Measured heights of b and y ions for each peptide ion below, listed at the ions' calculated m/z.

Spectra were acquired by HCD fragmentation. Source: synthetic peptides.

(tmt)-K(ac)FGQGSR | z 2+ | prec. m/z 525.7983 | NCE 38
175.1190 100.0 (y1)
319.1725 10.0 (y3)
366.7157 10.0 (b4^2)
395.2265 17.0 (b5^2)
400.2757 75.0 (b1)
504.2525 14.0 (y5)
547.3442 41.0 (b2)
604.3656 30.0 (b3)
651.3209 63.0 (y6)
732.4242 46.0 (b4)
789.4457 35.0 (b5)
876.4777 31.0 (b6)

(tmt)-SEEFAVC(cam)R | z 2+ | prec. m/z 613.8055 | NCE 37
175.1190 55.0 (y1)
317.2022 14.0 (b1)
335.1496 11.0 (y2)
434.2180 6.0 (y3)
446.2448 20.0 (b2)
505.2551 8.0 (y4)
575.2874 48.0 (b3)
652.3235 28.0 (y5)
722.3558 57.0 (b4)
781.3661 19.0 (y6)
793.3929 100.0 (b5)
892.4614 40.0 (b6)
910.4088 12.0 (y7)

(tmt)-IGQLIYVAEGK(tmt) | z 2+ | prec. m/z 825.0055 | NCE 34
343.2543 77.0 (b1)
376.2757 25.0 (y1)
400.2757 28.0 (b2)
433.2972 100.0 (y2)
528.3343 71.0 (b3)
562.3398 41.0 (y3)
633.3769 85.0 (y4)
641.4184 89.0 (b4)
732.4453 55.0 (y5)
754.5024 99.0 (b5)
895.5087 96.0 (y6)
917.5658 54.0 (b6)
1008.5927 43.0 (y7)
1016.6342 39.0 (b7)
1087.6713 21.0 (b8)
1121.6768 21.0 (y8)
1216.7139 21.0 (b9)
1249.7354 5.0 (y9)
1273.7354 3.0 (b10)
1306.7568 24.0 (y10)

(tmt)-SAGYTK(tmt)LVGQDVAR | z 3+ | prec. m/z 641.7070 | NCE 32
175.1190 93.3 (y1)
317.2022 13.3 (b1)
345.2245 100.0 (y3)
388.2393 6.7 (b2)
533.8185 33.3 (b6^2)
590.3605 40.0 (b7^2)
639.8947 33.3 (b8^2)
645.3315 13.3 (y6)
768.4408 6.7 (y12^2)
789.9482 66.7 (b11^2)
803.9594 6.7 (y13^2)
839.4824 13.3 (b12^2)
875.0010 20.0 (b13^2)

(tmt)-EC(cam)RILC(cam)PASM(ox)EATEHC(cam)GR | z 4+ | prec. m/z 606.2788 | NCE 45
175.1190 91.0 (y1)
232.1404 21.0 (y2)
265.1186 22.0 (y4^2)
338.1759 27.0 (b3^2)
359.2128 15.0 (b1)
392.1711 55.0 (y3)
394.7180 19.0 (b4^2)
415.6823 4.0 (y7^2)
451.2600 39.0 (b5^2)
519.2435 4.0 (b2)
529.2300 53.0 (y4)
531.2753 100.0 (b6^2)
579.8017 24.0 (b7^2)
615.3203 51.0 (b8^2)
658.2726 24.0 (y5)
658.8362 57.0 (b9^2)
675.3445 7.0 (b3)
759.3203 35.0 (y6)
830.3574 13.0 (y7)
901.5127 7.0 (b5)
959.4000 8.0 (y8)

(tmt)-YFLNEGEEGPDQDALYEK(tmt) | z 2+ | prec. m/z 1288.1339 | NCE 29
376.2757 66.0 (y1)
393.2336 41.0 (b1)
505.3183 39.0 (y2)
540.3019 46.0 (b2)
653.3860 52.0 (b3)
668.3817 61.0 (y3)
767.4290 36.0 (b4)
781.4657 24.0 (y4)
852.5028 100.0 (y5)
896.4716 69.0 (b5)
953.4930 17.0 (b6)
961.9445 3.0 (y15^2)
967.5298 17.0 (y6)
1082.5356 54.0 (b7)
1092.0208 5.0 (y17^2)
1095.5884 76.0 (y7)
1211.5781 85.0 (b8)
1268.5996 32.0 (b9)
1307.6681 28.0 (y9)
1364.6896 84.0 (y10)
1480.6793 67.0 (b11)
1493.7322 30.0 (y11)
1608.7379 8.0 (b12)
1622.7747 9.0 (y12)
1679.7961 37.0 (y13)
1723.7649 42.0 (b13)
1794.8020 11.0 (b14)
1808.8387 13.0 (y14)
1907.8861 18.0 (b15)
1922.8817 14.0 (y15)

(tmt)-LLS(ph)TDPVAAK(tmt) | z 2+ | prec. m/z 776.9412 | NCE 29
343.2543 30.0 (b1)
376.2757 24.0 (y1)
447.3128 14.0 (y2)
456.3383 19.0 (b2)
518.3500 18.0 (y3)
617.4184 2.0 (y4)
714.4711 100.0 (y5)
829.4981 6.0 (y6)
839.4113 20.0 (b5)
930.5458 7.0 (y7)
1035.5325 2.0 (b7)
1177.6067 2.0 (b9)